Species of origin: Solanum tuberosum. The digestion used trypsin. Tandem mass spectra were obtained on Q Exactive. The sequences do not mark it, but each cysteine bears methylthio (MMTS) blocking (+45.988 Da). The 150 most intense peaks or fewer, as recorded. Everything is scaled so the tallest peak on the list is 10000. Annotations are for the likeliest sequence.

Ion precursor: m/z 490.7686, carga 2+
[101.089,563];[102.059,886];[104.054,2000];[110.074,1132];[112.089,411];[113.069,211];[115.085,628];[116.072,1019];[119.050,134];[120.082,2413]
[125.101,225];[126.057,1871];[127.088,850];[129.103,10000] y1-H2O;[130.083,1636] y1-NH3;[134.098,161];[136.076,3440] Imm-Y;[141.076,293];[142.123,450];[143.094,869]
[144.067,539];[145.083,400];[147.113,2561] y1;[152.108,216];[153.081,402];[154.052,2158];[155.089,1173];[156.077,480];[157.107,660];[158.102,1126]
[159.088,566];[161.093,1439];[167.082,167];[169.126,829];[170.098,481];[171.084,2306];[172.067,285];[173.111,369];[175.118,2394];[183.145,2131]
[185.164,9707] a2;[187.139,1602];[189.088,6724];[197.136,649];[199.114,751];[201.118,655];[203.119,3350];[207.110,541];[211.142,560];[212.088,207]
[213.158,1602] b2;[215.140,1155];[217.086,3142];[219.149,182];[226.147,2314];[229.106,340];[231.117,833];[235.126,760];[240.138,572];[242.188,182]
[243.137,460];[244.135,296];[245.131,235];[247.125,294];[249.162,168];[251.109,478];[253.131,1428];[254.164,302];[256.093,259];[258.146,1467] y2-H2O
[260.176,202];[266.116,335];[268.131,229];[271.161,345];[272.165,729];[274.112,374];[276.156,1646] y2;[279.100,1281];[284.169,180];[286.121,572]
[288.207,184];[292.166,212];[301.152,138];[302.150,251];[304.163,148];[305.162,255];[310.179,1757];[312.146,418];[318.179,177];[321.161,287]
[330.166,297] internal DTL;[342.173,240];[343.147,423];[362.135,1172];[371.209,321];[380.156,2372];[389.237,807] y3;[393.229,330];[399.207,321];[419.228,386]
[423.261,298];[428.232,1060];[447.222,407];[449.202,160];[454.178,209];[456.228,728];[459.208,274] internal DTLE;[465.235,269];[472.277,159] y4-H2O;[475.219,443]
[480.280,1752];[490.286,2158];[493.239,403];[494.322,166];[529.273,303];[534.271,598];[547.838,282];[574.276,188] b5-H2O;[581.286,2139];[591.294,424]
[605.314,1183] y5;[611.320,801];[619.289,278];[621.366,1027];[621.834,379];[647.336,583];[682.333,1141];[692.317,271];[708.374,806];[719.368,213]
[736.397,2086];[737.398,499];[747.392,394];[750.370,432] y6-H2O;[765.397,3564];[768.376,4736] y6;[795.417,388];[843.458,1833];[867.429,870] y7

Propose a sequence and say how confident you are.
LVYDTLEK
How sure: confident, 98%

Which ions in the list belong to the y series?
y1, y2, y3, y5, y6 and y7.

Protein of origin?
heme oxygenase (biliverdin-producing) (M0ZT33), residues 72 to 79.

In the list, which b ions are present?
b2.